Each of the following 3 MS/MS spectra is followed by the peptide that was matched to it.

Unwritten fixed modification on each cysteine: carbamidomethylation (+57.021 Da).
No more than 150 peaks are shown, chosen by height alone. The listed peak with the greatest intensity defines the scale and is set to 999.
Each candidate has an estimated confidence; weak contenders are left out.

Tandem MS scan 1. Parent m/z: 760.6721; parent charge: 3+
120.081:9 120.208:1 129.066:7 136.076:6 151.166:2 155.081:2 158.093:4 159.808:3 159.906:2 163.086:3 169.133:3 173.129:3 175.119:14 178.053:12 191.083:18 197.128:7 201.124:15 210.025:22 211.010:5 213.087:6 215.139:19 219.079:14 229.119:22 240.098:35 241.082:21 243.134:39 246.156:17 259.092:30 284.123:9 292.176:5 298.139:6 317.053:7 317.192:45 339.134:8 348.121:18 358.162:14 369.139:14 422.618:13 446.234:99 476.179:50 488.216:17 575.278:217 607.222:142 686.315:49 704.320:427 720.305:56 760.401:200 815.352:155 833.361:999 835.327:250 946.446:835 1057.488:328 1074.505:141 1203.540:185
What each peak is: b2-64 at 155.081, y1-17 at 158.093, y1 at 175.119, a2 at 191.083, internal-LD-28 at 201.124, internal-LE-28 at 215.139, b2 at 219.079, internal-LD at 229.119, internal-EE-18 at 241.082, internal-LE at 243.134, y2 at 246.156, internal-EE at 259.092, b3-64 at 284.123, y3 at 317.192, b3 at 348.121, internal-DLE at 358.162, y4 at 446.234, b4 at 476.179, internal-QMLD at 488.216, y5 at 575.278, b5 at 607.222, y6-18 at 686.315, y6 at 704.320, b6 at 720.305, y7-18 at 815.352, y7 at 833.361, b7 at 835.327, y8 at 946.446, y9 at 1074.505, y10 at 1203.540
Peptide: M(ox)AQ(deam)QMLDLEEQLEEEEAAR, probability 90%; alternatively M(ox)AQQ(deam)MLDLEEQLEEEEAAR, probability 5%
The peaks do not settle the modification site.
Calculated monoisotopic mass: 2278.9933 Da; Protein match: Myosin-11 (MYH11, P35749); Taxon: Homo sapiens; Neutral mass: 2278.994 Da

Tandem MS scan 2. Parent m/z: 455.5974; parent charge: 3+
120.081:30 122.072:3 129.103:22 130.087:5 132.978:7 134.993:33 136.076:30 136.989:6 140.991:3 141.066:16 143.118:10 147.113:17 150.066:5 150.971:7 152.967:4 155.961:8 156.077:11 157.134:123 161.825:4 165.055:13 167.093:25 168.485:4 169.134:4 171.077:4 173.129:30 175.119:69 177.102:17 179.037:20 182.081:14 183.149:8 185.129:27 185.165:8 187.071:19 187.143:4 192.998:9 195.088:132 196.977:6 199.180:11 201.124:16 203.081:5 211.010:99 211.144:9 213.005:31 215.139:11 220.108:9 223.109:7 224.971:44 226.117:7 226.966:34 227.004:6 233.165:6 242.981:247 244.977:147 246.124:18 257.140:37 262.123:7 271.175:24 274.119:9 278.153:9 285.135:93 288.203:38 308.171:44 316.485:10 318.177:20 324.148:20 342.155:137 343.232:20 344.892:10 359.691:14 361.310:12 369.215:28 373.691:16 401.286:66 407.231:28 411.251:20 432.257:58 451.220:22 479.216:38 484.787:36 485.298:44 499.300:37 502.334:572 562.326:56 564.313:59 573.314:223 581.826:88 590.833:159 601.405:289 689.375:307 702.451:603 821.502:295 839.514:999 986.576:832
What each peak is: immonium F at 120.081, a2 at 157.134, internal-GH-28 at 167.093, internal-TV-28 at 173.129, y1 at 175.119, b2 at 185.129, internal-TL-28 at 187.143, internal-GH at 195.088, internal-TV at 201.124, internal-TL at 215.139, internal-HF-28 at 257.140, y2-17 at 271.175, internal-HF at 285.135, y2 at 288.203, internal-LGH at 308.171, internal-GHF at 342.155, b7-18^2+ at 373.691, y3 at 401.286, y7-18^2+ at 411.251, internal-GHFH at 479.216, y8-18^2+ at 484.787, y4 at 502.334, y9^2+ at 562.326, y10-18^2+ at 581.826, y10^2+ at 590.833, y5 at 601.405, y6 at 702.451, y7-18 at 821.502, y7 at 839.514, y8 at 986.576
Peptide: ALGHFHTVTLLR, probability 99%
Calculated monoisotopic mass: 1363.7725 Da; Protein match: Basement membrane-specific heparan sulfate proteoglycan core protein (HSPG2, P98160); Taxon: Homo sapiens; Neutral mass: 1363.770 Da

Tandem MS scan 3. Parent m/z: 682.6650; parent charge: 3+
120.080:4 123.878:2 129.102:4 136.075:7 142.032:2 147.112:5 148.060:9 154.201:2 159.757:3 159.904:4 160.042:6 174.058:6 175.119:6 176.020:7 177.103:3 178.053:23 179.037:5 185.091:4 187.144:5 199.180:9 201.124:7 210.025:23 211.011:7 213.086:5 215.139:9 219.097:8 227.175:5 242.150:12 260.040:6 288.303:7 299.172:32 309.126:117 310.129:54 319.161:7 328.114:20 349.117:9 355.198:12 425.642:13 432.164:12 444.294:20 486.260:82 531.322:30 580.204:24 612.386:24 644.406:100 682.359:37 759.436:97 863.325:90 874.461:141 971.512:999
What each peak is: y1 at 175.119, internal-PD-28 at 185.091, internal-LS at 201.124, internal-PD at 213.086, internal-PDD at 328.114, b3 at 349.117, y4 at 444.294, y9^2+ at 486.260, y5 at 531.322, y6 at 644.406, y7 at 759.436, b8 at 863.325, y8 at 874.461, y9 at 971.512
Peptide: SCTAEEQGVLPDDLSGVIR, probability 90%
Calculated monoisotopic mass: 2044.9735 Da; Protein match: Guanine nucleotide-binding protein G(i) subunit alpha-2 (GNAI2, P04899); Taxon: Homo sapiens; Neutral mass: 2044.973 Da

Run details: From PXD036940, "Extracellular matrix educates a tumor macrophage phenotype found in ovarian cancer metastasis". The specimen is from Homo sapiens. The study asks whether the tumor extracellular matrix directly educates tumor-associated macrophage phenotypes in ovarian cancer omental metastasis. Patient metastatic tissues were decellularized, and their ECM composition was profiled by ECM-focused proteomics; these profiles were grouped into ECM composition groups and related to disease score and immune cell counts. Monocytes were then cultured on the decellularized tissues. The digest was prepared with trypsin. Measurements were performed with Q Exactive as the instrument.